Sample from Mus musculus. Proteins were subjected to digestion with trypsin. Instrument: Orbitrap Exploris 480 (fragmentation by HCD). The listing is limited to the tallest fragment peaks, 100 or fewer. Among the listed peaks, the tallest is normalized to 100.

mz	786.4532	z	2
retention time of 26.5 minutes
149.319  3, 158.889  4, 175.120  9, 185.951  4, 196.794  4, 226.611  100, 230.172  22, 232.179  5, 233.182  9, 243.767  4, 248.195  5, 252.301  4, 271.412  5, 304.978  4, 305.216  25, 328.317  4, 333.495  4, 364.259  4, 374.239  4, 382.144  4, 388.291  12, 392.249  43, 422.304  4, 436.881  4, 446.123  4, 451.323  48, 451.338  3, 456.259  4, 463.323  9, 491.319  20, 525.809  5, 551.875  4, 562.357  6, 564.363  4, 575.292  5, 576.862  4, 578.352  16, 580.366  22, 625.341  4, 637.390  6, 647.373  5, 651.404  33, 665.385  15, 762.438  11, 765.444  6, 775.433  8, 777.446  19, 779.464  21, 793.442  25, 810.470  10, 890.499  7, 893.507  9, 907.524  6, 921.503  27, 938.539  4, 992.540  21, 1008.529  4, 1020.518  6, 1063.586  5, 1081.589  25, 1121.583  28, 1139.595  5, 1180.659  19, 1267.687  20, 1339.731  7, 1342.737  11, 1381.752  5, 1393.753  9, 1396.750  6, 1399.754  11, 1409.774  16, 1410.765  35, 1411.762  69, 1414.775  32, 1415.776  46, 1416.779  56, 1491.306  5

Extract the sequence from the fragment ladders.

Taking the precursor at m/z 786.4532 with its charge of 2+, we get a neutral mass of 1570.892 Da.

The y ions, taken from the C-terminus, build up from water plus a proton (19.018):
y1 451.323: +432.305 = K(+304.21)
y2 580.366: +129.043 = E
y3 651.404: +71.038 = A
y4 779.464: +128.060 = Q
y5 907.524: +128.060 = Q
y7 1081.589: +174.065 = a gap consistent with A + C, or S + S
y8 1180.659: +99.070 = V
MH+ - last y ion: 391.24 = S with the terminal +304.21

b series, reading in from the N-terminus, initial value a proton (1.007):
b1 392.249: +391.242 = S with the terminal +304.21
b2 491.319: +99.070 = V
b3 578.352: +87.033 = S
b4 665.385: +87.033 = S
b5 793.442: +128.057 = Q
b6 921.503: +128.061 = Q
b7 992.540: +71.037 = A
b8 1121.583: +129.043 = E
Last b ion to MH+ minus water: 432.31 = K(+304.21)

Spectrum assigned to [+304.2071]-SVSSQQAEK[+304.2071] (calc. 1570.881 Da).

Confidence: almost certain, 99%
Fragment ions: 305.22 is whole tag | 392.25 is b_1 | 451.32 is y_1 | 463.32 is a_2 | 491.32 is b_2 | 562.36 is y_2-H2O | 578.35 is b_3 | 580.37 is y_2 | 637.39 is a_4 | 647.37 is b_4-H2O | 651.40 is y_3 | 665.39 is b_4 | 762.44 is y_4-NH3 | 765.44 is a_5 | 775.43 is b_5-H2O | 777.45 is precursor-H2O 2+ | 779.46 is y_4 | 793.44 is b_5 | 890.50 is y_5-NH3 | 893.51 is a_6 | 907.52 is y_5 | 921.50 is b_6 | 992.54 is b_7 | 1063.59 is y_7-H2O | 1081.59 is y_7 | 1121.58 is b_8 | 1180.66 is y_8